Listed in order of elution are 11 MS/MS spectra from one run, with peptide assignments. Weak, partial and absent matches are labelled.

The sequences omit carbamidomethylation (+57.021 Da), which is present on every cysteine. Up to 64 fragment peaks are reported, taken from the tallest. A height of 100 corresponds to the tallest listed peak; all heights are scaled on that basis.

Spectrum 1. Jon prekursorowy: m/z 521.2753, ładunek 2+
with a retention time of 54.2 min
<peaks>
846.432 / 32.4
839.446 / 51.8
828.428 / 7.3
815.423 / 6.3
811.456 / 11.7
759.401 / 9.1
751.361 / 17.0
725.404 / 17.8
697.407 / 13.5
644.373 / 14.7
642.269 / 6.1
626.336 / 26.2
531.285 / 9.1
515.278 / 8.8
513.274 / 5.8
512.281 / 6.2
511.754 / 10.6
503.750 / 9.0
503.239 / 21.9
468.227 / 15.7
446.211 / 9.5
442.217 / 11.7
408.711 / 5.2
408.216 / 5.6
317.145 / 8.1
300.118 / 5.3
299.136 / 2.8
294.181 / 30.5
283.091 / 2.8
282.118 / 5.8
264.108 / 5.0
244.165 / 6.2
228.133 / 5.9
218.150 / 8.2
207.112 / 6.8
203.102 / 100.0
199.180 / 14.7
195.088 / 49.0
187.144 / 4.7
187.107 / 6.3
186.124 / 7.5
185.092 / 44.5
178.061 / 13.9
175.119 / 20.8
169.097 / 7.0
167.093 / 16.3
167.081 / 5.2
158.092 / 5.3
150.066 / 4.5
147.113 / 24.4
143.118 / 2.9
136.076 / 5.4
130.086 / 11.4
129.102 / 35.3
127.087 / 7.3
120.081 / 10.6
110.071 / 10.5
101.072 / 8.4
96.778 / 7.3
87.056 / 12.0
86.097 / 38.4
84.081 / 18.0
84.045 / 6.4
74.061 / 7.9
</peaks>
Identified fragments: -
Peptide call: no peptide assigned
Part of the spectrum fits: GHSDLGEAVR, charge 2, m/z 520.76; its peaks: y1 175.119, b2 195.088, b3 282.118, y5 531.285, y6 644.373, y7 759.401, y8 846.432

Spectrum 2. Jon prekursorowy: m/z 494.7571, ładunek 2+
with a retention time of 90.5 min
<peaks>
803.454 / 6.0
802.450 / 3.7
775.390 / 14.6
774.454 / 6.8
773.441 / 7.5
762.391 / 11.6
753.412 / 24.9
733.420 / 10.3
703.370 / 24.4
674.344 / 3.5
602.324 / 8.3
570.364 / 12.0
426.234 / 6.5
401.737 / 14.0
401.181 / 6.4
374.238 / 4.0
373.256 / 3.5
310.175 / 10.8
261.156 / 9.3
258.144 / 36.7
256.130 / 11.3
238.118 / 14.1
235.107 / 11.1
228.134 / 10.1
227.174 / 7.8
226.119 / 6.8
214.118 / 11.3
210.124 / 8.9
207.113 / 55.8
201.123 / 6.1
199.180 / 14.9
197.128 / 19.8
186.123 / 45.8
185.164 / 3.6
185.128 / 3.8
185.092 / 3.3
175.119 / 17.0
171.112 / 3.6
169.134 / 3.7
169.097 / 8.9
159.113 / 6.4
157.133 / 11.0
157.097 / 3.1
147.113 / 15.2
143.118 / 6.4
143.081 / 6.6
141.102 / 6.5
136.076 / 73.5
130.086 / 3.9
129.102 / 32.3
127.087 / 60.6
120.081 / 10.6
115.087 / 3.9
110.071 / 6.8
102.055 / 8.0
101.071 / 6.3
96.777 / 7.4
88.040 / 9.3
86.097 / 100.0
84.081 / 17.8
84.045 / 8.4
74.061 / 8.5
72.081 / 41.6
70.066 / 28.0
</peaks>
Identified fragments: -
Peptide call: no reliable match

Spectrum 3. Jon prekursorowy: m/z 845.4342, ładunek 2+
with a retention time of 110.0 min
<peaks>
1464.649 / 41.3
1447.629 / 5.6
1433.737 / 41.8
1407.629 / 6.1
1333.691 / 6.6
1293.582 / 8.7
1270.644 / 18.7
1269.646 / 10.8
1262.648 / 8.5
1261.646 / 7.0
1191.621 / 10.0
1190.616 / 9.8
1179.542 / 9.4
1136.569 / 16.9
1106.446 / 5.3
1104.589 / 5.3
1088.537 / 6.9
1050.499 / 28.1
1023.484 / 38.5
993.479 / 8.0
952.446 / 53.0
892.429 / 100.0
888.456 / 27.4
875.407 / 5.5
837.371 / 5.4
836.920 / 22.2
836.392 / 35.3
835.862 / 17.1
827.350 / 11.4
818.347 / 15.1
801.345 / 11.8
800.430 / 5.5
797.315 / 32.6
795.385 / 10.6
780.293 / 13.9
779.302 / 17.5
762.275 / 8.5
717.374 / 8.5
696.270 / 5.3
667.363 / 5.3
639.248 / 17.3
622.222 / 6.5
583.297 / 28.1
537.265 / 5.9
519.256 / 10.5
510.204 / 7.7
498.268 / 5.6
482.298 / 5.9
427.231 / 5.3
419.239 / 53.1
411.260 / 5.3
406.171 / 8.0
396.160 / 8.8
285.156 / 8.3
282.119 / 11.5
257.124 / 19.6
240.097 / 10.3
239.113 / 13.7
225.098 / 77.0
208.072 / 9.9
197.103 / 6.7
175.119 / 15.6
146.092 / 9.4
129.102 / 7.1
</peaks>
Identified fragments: -
Peptide call: unidentified

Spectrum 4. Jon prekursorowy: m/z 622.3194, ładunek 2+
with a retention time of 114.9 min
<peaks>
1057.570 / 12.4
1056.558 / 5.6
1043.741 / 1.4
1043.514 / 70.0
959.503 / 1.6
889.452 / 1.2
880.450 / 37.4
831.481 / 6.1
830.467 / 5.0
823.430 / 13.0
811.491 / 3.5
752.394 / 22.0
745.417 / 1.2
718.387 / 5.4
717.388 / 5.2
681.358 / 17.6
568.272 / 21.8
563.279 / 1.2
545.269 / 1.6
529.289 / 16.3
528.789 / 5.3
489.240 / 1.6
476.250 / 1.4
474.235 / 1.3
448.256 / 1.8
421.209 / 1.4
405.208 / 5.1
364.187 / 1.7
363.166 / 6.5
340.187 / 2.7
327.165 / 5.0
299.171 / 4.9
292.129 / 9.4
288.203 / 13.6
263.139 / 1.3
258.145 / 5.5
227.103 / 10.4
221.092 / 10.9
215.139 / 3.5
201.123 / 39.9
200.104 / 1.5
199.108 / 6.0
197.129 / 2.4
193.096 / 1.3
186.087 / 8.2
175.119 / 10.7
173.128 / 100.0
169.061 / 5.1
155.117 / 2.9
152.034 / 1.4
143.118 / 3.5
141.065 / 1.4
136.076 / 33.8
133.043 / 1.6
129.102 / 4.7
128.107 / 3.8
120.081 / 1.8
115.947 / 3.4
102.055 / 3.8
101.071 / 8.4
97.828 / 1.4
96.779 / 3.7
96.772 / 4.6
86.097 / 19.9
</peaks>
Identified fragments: -
Peptide call: no confident match

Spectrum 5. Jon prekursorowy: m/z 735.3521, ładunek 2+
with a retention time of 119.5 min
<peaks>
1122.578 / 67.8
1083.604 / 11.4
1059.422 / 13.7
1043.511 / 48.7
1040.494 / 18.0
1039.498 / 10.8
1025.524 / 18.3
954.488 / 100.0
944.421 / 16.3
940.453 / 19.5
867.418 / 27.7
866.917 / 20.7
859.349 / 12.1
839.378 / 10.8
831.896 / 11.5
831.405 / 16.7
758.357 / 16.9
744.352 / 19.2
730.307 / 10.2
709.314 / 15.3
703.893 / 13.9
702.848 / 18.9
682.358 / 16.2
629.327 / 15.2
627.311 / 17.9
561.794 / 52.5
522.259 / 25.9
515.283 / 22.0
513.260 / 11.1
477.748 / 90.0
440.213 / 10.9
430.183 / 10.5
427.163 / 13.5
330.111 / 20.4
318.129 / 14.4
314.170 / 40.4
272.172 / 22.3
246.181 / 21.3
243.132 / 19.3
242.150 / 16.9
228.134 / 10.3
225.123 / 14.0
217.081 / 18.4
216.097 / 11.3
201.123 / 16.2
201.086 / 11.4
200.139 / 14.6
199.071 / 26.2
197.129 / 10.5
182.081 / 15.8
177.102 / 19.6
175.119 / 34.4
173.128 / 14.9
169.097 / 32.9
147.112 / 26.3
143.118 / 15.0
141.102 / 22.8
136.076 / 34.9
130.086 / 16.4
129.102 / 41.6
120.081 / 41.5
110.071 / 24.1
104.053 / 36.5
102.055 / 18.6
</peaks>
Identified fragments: -
Peptide call: no confident match

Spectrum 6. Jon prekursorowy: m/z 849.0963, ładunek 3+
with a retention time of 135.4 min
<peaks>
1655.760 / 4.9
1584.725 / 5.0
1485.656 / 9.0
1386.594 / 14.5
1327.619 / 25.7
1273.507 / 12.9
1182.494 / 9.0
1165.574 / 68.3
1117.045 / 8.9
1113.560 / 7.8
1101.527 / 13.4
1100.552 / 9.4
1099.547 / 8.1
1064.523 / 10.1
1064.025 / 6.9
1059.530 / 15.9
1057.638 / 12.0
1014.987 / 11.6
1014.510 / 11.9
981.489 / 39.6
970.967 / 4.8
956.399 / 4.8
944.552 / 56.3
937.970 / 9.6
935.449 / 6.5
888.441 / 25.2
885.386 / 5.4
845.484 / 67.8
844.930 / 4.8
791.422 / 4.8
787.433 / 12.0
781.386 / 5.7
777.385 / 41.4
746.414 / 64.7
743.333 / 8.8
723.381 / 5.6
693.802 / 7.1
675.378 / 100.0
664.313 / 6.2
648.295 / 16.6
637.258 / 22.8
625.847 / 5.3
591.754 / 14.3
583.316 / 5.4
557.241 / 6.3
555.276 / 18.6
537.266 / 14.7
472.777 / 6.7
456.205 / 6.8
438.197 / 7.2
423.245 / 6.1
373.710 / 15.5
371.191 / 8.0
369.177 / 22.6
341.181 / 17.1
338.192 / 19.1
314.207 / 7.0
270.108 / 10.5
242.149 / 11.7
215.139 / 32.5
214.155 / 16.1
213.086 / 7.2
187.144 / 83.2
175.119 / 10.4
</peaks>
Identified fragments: -
Peptide call: unknown
Part of the spectrum fits: TLPDGVSVSQDNNCIVVAPSTSKR, charge 3, m/z 848.76; its peaks: y1 175.119, b2 215.139, y6 675.378, y7 746.414, y8 845.484, y9 944.552, y10 1057.638, b13 1327.619

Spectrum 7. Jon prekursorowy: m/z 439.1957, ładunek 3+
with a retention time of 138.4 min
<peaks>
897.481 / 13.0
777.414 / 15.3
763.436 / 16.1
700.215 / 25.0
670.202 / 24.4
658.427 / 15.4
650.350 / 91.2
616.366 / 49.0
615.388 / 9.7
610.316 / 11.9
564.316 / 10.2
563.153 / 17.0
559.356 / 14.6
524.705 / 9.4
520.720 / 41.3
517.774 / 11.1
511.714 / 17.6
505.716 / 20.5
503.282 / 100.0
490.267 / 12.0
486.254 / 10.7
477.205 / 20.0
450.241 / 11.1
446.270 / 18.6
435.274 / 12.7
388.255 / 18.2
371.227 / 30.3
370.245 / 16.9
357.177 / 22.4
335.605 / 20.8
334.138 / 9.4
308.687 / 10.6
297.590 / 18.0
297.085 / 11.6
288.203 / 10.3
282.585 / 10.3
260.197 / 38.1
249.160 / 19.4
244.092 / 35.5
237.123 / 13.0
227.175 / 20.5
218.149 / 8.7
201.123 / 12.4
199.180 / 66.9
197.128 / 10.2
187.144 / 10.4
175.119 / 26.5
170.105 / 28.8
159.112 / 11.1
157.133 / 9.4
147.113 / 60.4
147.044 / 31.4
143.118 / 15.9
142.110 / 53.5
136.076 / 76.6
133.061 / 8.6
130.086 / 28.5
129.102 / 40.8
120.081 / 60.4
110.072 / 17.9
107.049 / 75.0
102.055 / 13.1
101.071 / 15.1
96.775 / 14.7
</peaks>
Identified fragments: -
Peptide call: none found

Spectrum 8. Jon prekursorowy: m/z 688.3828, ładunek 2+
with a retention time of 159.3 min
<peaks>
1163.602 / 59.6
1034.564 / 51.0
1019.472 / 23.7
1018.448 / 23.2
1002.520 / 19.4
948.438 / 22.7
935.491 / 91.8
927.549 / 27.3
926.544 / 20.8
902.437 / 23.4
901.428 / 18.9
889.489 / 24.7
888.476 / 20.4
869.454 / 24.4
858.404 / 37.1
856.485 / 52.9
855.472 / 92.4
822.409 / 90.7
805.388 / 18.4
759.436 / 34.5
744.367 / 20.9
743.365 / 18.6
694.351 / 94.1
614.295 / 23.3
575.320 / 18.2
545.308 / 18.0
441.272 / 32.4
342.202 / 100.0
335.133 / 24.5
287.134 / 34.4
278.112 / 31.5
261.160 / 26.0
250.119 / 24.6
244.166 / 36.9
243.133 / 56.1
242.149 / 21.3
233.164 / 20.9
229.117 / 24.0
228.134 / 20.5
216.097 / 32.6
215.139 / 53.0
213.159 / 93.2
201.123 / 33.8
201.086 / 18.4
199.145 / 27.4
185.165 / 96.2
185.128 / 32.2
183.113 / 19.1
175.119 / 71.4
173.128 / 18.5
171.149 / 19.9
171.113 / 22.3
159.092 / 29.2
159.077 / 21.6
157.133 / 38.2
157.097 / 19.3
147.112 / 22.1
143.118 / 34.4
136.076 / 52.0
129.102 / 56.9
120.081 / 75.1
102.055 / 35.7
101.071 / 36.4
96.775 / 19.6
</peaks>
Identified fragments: -
Peptide call: unidentified

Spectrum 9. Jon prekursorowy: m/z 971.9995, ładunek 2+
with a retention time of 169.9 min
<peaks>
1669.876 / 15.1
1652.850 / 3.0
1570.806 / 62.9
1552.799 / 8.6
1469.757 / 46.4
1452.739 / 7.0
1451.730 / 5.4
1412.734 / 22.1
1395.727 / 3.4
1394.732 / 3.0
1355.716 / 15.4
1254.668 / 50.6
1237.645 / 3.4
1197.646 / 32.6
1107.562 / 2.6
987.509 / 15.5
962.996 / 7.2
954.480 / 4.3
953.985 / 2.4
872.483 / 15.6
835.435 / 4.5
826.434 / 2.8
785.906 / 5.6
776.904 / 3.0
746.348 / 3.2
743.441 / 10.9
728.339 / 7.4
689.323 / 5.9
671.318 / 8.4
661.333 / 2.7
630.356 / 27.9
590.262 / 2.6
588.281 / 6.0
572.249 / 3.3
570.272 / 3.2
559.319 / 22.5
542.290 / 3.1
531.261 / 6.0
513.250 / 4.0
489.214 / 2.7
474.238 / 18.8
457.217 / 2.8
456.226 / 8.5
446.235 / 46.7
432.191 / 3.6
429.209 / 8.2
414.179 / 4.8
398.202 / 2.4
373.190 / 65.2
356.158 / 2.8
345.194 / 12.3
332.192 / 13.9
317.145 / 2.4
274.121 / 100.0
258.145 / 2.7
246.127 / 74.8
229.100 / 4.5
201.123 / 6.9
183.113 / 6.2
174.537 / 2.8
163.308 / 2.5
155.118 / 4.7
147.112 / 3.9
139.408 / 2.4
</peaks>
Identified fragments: -
Peptide call: none found

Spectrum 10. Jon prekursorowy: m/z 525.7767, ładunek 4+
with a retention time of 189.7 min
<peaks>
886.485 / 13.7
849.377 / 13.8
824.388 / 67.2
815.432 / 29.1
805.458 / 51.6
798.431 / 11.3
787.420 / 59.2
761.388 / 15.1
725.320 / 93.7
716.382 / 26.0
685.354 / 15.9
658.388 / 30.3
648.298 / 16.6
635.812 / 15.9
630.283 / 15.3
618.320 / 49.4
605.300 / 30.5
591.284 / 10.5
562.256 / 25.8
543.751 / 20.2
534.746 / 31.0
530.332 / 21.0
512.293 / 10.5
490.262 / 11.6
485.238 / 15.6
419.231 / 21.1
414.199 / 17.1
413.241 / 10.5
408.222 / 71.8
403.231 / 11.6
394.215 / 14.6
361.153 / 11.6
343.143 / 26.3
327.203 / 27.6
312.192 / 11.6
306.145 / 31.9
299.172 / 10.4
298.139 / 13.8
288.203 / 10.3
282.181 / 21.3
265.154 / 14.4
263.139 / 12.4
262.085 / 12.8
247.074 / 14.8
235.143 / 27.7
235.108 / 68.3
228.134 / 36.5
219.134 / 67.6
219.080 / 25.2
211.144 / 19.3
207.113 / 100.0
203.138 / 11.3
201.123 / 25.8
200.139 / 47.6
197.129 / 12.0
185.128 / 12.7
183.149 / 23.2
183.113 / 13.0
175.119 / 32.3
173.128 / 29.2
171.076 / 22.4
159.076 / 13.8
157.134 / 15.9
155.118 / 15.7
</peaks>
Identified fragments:
175.119,y1
403.231,y3
490.262,y4
618.320,y6
543.751,b9++
635.812,b11++
534.746,b9-H2O++
591.284,b10-H2O++
761.388,b14-H2O++
Peptide call: DRHADYVQTLALVGASLDR (probable, 85%)
Molecular formula: C90H146N28O30 | Intensity explained: 12% | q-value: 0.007

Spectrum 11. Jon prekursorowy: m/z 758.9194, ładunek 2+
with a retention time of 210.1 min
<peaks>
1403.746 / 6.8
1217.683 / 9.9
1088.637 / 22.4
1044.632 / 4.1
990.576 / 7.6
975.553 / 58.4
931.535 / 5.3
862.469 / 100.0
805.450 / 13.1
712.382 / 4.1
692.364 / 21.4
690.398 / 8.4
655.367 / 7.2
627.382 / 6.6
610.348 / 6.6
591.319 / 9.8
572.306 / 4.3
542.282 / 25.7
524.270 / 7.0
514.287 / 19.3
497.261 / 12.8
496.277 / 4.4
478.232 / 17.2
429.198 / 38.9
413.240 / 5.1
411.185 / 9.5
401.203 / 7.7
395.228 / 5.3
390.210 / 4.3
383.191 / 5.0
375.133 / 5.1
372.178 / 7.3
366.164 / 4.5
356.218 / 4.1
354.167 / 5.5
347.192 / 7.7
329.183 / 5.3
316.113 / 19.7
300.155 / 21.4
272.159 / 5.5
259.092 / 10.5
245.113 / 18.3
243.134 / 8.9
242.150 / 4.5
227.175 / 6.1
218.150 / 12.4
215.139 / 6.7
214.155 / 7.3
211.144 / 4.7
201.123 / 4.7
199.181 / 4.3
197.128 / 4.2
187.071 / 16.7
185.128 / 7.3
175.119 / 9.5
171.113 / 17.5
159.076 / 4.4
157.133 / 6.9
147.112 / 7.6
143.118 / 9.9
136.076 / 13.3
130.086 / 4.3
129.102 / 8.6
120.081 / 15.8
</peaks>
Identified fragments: -
Peptide call: no confident match

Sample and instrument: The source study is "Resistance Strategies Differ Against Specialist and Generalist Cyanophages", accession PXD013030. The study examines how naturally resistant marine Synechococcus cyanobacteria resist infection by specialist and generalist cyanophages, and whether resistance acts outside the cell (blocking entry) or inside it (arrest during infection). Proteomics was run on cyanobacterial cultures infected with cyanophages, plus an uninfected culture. Conditions of this sample: organism: Synechococcus; treatment: cyanophage infection. Proteins were subjected to digestion with trypsin. Mass spectrometer: Q Exactive. Fragmentation method: HCD.